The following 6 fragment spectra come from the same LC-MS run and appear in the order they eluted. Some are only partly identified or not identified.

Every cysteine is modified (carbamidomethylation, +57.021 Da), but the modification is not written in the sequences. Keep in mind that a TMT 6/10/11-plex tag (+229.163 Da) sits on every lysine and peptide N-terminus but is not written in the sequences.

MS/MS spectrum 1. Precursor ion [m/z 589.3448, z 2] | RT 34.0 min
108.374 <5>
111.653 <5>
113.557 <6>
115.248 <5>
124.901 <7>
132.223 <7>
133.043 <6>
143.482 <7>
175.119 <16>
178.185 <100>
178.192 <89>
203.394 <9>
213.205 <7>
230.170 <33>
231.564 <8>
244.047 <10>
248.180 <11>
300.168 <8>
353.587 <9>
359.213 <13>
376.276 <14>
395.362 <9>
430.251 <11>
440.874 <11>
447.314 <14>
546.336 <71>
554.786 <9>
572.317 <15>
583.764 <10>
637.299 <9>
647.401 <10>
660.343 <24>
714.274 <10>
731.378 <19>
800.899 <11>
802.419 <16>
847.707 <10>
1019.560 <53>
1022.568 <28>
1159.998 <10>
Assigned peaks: y1 at 376.276, y2 at 447.314, y4 at 647.401, b1 at 359.213, b2 at 430.251, b4 at 660.343, b5 at 731.378, b6 at 802.419, tag ion at 230.170
Sequence: EATEAAK (90%)

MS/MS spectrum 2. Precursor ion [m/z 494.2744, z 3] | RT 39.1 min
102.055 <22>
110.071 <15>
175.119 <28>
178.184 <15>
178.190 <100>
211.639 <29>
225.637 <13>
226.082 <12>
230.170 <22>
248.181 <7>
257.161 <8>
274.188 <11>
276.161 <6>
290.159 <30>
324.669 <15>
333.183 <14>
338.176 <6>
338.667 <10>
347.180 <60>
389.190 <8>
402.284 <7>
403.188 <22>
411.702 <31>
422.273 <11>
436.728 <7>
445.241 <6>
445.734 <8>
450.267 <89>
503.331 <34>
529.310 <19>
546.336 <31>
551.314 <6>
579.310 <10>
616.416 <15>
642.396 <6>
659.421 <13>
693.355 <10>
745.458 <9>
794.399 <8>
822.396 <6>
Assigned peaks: none
Sequence: no confident match

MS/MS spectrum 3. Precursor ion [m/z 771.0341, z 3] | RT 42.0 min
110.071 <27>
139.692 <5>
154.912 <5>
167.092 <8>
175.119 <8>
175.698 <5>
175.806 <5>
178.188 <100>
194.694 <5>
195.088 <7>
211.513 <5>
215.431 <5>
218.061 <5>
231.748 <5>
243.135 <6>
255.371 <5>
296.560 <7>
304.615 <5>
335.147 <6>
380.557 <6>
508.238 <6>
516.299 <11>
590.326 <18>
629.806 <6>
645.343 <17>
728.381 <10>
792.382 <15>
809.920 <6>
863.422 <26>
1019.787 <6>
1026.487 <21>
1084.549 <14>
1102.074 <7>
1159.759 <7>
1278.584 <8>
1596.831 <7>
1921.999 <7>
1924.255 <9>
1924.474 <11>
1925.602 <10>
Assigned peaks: y1 at 175.119, y5 at 590.326, y8 at 863.422, y9 at 1026.487, b3 at 516.299, b4 at 645.343, b5 at 792.382, b5-CH4SO at 728.381, b9-CH4SO at 1084.549, imm. H at 110.071
Sequence: TGQEM[Oxidation]IEGGHYASDNVTTR (90%)

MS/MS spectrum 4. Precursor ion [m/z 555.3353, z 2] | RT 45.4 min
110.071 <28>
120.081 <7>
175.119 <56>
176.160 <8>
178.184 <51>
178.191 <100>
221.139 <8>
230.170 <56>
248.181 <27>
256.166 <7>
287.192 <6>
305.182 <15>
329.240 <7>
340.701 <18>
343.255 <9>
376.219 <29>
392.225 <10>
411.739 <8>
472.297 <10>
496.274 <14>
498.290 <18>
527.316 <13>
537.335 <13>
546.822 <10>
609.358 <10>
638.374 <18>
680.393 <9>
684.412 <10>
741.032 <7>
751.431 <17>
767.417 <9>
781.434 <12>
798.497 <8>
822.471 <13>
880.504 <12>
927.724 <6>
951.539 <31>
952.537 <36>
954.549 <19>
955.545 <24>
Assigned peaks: y1 at 175.119, y6 at 638.374, y7 at 767.417, b1 at 343.255, b2 at 472.297, b3 at 609.358, b4 at 680.393, b4++ at 340.701, b5 at 751.431, b5++ at 376.219, b6 at 822.471, b6++ at 411.739, prec-NH3++ at 546.822, internal AAL at 256.166, imm. H at 110.071, tag ion at 230.170
Sequence: LEHAAALR (99%)

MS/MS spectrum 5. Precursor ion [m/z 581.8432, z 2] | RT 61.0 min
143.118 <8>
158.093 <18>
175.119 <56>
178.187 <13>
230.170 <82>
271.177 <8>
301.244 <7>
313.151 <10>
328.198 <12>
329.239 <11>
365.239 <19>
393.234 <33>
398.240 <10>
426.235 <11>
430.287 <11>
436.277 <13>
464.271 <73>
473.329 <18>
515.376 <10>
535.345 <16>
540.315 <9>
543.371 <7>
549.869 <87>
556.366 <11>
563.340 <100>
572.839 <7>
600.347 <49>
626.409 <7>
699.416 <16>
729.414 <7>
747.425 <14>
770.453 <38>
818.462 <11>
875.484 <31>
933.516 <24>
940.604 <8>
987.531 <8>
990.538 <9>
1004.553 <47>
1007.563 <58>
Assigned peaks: y1 at 175.119, y6 at 600.347, y7 at 699.416, y8 at 770.453, b1 at 393.234, b2 at 464.271, b3 at 563.340, b5 at 747.425, b6 at 818.462, b7 at 875.484, y1-NH3 at 158.093, y2-NH3 at 271.177, y3-NH3 at 328.198, b5-H2O at 729.414, a1 at 365.239, a2 at 436.277, a3 at 535.345, prec-H2O++ at 572.839, internal PSAG at 313.151, internal PSAGL at 426.235, tag ion at 230.170
Sequence: YAVPSAGLR (99%)

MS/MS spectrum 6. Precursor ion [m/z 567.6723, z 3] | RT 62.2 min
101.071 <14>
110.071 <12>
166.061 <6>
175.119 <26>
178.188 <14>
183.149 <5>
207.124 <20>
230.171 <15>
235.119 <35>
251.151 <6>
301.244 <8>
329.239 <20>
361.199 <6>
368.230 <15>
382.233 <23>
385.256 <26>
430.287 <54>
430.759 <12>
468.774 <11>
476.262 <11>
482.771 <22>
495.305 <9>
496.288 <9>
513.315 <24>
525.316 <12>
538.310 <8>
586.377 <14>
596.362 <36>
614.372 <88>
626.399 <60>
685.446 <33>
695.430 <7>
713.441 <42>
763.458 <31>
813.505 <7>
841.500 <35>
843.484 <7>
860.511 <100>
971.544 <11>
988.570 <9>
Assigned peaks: y1 at 175.119, y3 at 385.256, y4 at 513.315, y5 at 626.399, y6 at 763.458, y6++ at 382.233, y7 at 860.511, y7++ at 430.759, y8 at 988.570, b1 at 329.239, b2 at 430.287, b4 at 614.372, b5 at 713.441, b6 at 841.500, b8++ at 538.310, y3-NH3 at 368.230, y4-H2O at 495.305, y4-NH3 at 496.288, y7-NH3 at 843.484, y8-NH3 at 971.544, b4-H2O at 596.362, b5-H2O at 695.430, a1 at 301.244, a4 at 586.377, a5 at 685.446, a6 at 813.505, internal PH-CO at 207.124, internal PH at 235.119, internal HL at 251.151, internal QPHL at 476.262, imm. Q at 101.071, imm. H at 110.071, tag ion at 230.171
Sequence: VTPSVQPHLQPIR (99%)

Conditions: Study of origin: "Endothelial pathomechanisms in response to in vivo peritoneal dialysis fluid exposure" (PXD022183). The sample was sourced from Homo sapiens. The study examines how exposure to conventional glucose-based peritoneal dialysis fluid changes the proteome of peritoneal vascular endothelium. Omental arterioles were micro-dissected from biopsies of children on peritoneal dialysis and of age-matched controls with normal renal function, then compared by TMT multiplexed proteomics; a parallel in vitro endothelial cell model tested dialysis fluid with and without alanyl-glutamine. Protein cleavage by trypsin. Peptides were fragmented with HCD and the spectra were recorded on Q Exactive.